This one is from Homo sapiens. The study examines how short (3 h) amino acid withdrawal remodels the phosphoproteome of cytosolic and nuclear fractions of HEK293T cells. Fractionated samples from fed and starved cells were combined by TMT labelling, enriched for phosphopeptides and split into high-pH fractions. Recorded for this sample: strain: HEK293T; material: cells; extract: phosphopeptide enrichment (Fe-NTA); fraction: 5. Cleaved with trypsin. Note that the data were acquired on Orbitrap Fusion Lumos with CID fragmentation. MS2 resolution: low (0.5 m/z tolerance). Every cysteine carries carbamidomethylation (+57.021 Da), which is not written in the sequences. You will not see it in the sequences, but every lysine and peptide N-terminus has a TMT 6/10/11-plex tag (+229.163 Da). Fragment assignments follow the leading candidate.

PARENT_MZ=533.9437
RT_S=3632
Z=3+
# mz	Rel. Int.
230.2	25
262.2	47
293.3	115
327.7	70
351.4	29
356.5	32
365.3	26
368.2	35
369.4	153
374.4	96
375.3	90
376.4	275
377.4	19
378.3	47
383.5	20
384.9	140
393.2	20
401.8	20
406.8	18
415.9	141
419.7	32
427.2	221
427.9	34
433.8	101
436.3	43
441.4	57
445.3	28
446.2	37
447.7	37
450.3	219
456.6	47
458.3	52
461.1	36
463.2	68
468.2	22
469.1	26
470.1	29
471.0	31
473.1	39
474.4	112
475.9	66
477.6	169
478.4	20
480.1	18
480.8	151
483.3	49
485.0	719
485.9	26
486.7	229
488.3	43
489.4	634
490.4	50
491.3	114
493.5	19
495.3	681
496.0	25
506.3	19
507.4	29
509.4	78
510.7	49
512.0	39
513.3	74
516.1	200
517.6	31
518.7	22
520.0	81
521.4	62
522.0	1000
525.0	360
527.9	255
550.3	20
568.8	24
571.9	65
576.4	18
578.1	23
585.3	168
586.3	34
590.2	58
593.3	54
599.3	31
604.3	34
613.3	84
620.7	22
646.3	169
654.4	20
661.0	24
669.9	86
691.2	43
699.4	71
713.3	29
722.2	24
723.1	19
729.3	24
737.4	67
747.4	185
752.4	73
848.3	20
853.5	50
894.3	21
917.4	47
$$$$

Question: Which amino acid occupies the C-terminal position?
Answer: R, arginine.

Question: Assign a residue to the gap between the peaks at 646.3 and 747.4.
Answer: Observed 101.1, residue mass 101.0, matched to threonine (T).

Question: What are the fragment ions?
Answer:
262.2	y2
488.3	y4
585.3	y5
293.3	y5^2
752.4	y6
853.5	y7
427.2	y7^2
477.6	y8^2
446.2	b2
646.3	b4
747.4	b5
374.4	b5^2
613.3	b9^2
669.9	b10^2
654.4	y6-98
415.9	b6-18^2
527.9	p-18^3

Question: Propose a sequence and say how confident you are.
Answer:
1. TDSLTTS(ph)PILSR	0.98